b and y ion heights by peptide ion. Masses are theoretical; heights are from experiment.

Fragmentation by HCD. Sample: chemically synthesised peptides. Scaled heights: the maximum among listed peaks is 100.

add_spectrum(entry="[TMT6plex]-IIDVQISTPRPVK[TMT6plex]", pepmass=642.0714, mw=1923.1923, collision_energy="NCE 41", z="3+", mz=[286.702, 343.254, 376.276, 413.279, 456.338, 463.803, 475.344, 507.319, 563.861, 571.365, 572.397, 627.890, 670.434, 676.909, 677.424, 734.938, 774.969, 791.480, 798.492, 825.551, 911.576, 926.598, 998.608, 1013.630, 1099.656, 1126.715, 1196.709, 1254.773], rel_int=[3, 53, 38, 17, 20, 2, 7, 5, 2, 100, 87, 8, 37, 8, 45, 12, 3, 25, 45, 8, 8, 3, 5, 12, 3, 8, 3, 7], label=["y3(2+)", "b1", "y1", "y5(2+)", "b2", "y6(2+)", "y2", "y7(2+)", "y8(2+)", "b3", "y3", "y9(2+)", "b4", "b10(2+)", "y10(2+)", "y11(2+)", "b12(2+)", "y12(2+)", "b5", "y5", "b6", "y6", "b7", "y7", "b8", "y8", "b9", "y9"])

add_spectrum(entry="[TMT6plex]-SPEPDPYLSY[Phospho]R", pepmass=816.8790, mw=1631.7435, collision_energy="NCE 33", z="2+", mz=[175.119, 317.202, 418.149, 505.181, 543.298, 545.734, 618.265, 755.377, 878.381, 1015.493, 1090.460, 1128.578, 1316.556, 1458.639], rel_int=[10, 31, 1, 2, 18, 3, 2, 79, 100, 4, 11, 4, 12, 3], label=["y1", "b1", "y2", "y3", "b3", "y8(2+)", "y4", "b5", "y6", "b7", "y8", "b8", "y10", "b10"])

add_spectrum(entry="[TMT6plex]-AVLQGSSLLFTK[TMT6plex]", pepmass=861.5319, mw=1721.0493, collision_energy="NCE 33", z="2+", mz=[301.207, 376.276, 400.276, 477.323, 513.360, 624.392, 641.418, 698.440, 737.476, 785.472, 850.560, 872.504, 937.592, 985.588, 1024.624, 1081.646, 1098.672, 1209.704, 1245.740, 1322.788, 1346.788, 1421.857], rel_int=[73, 54, 100, 56, 74, 56, 57, 15, 31, 15, 15, 23, 17, 24, 13, 50, 29, 29, 13, 29, 7, 12], label=["b1", "y1", "b2", "y2", "b3", "y3", "b4", "b5", "y4", "b6", "y5", "b7", "y6", "b8", "y7", "y8", "b9", "y9", "b10", "y10", "b11", "y11"])

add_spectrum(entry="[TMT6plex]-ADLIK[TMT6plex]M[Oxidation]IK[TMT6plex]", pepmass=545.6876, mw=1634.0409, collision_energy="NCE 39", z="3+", mz=[301.207, 376.276, 416.234, 489.360, 497.330, 500.334, 529.318, 553.872, 573.852, 610.414, 630.393, 642.402, 667.928], rel_int=[19, 46, 100, 22, 7, 44, 30, 6, 8, 19, 8, 23, 4], label=["b1", "y1", "b2", "y2", "y4(2+)", "b5(2+)", "b3", "y5(2+)", "b6(2+)", "y6(2+)", "b7(2+)", "b4", "y7(2+)"])

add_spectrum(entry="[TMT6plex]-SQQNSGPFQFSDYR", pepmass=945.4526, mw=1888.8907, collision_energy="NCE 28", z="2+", mz=[175.119, 317.202, 338.182, 445.261, 453.209, 540.241, 573.319, 687.362, 774.394, 815.368, 831.416, 1059.489, 1075.537, 1116.511, 1203.596, 1317.586, 1350.664, 1445.644, 1552.723], rel_int=[8, 7, 100, 8, 2, 3, 8, 8, 8, 2, 9, 3, 3, 5, 7, 3, 2, 1, 12], label=["y1", "b1", "y2", "b2", "y3", "y4", "b3", "b4", "b5", "y6", "b6", "y8", "b8", "y9", "b9", "y11", "b10", "y12", "b12"])

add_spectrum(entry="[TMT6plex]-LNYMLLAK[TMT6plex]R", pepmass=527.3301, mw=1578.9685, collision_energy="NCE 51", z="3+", mz=[175.119, 266.692, 343.254, 457.297, 532.377, 603.414, 619.368, 620.361, 716.498, 751.401, 829.582, 864.485, 960.623, 1123.686], rel_int=[45, 2, 38, 100, 2, 3, 5, 56, 5, 27, 6, 10, 2, 3], label=["y1", "y2(2+)", "b1", "b2", "y2", "y3", "y8(2+)", "b3", "y4", "b4", "y5", "b5", "y6", "y7"])

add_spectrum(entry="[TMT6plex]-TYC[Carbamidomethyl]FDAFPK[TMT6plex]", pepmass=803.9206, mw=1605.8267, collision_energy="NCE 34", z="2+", mz=[331.218, 376.276, 473.328, 494.281, 620.397, 654.312, 691.434, 801.380, 806.461, 916.407, 953.529, 987.444, 1113.560, 1134.513, 1276.623], rel_int=[21, 10, 100, 12, 13, 12, 33, 5, 8, 40, 6, 21, 4, 21, 4], label=["b1", "y1", "y2", "b2", "y3", "b3", "y4", "b4", "y5", "b5", "y6", "b6", "y7", "b7", "y8"])